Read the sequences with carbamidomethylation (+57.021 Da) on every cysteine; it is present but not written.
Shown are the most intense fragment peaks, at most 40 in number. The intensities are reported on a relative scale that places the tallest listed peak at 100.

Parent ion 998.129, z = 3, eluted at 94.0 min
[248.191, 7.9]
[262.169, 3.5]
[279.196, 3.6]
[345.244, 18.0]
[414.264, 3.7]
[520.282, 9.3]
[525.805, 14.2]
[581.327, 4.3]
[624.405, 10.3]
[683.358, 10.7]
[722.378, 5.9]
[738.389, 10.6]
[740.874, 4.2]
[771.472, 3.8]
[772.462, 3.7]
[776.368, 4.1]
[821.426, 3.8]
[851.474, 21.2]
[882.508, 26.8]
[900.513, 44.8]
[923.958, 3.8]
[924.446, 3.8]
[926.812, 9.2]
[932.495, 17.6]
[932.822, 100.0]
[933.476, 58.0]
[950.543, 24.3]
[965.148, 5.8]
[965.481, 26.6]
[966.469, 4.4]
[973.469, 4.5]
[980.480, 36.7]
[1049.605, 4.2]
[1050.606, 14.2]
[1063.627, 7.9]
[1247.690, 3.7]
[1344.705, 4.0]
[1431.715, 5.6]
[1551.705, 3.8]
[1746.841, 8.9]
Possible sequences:
1) R(+6)LEDAFIVIS(ph)DS(ph)DGEEPK(+4)EENGLQK(+4) (prob. 90%)
Modifications: a heavy SILAC label on R1, phosphorylation on S10, phosphorylation on S12, a SILAC label on K18 and a SILAC label on K25
Calculated mass: 2991.3699 Da
Intensity explained: 28%
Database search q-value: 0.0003
Taxon: Homo sapiens
Neutral mass: 2991.365 Da
Fragment matches: 262.169 (y2-NH3) | 279.196 (y2) | 520.282 (b4) | 525.805 (y9 2+) | 581.327 (y10-H2O 2+) | 683.358 (y12 2+) | 738.389 (b6) | 740.874 (y13 2+) | 821.426 (y7) | 851.474 (b7) | 950.543 (b8) | 965.481 (prec-H3PO4 3+) | 1050.606 (y9) | 1063.627 (b9)

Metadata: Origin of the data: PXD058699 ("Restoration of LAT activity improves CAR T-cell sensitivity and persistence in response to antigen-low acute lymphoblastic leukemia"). The sample was sourced from Homo sapiens. The sample: strain: Jurkat (CD22BBz CAR clone) co-incubated with NALM6; material: cells; time: 15 min co-incubation; extract: phosphopeptides (TiO2 and Fe-NTA enrichment); fraction: high pH fraction 5. Protein digestion was performed with trypsin. Which instrument and fragmentation? Q Exactive HF-X and HCD.